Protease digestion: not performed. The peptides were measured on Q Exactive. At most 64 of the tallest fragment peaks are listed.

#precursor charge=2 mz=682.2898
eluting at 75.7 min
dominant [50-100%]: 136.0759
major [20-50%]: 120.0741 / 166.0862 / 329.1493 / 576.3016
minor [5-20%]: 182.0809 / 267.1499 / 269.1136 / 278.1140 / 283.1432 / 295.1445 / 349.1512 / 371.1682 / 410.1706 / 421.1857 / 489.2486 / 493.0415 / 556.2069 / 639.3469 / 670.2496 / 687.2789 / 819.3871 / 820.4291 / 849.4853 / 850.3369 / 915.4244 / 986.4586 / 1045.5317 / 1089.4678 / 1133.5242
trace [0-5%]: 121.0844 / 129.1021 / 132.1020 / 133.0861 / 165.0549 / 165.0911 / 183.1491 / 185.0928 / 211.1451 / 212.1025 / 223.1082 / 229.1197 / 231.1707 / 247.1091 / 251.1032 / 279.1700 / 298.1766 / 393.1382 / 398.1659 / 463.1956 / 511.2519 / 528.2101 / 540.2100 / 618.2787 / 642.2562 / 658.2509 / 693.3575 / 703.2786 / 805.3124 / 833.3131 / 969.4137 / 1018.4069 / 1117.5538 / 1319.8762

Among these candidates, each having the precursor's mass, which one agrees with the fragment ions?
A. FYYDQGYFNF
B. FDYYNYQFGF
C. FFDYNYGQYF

C
Counting the matched b and y ions gives 1 for A, 3 for B and 6 for C.

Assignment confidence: confident
Identified fragments: 166.0862 is y1 +F, 329.1493 is y2 +Y, 295.1445 is b2 +FF, 410.1706 is b3 +D, 687.2789 is b5 +YN, 850.3369 is b6 +Y, 670.2496 is b5-NH3, 833.3131 is b6-NH3, 267.1499 is a2, 278.1140 is int. YN, 349.1512 is int. YGQ, 393.1382 is int. DYN, 463.1956 is int. NYGQ, 540.2100 is int. FDYN, 556.2069 is int. DYNY, 136.0759 is imm(Y)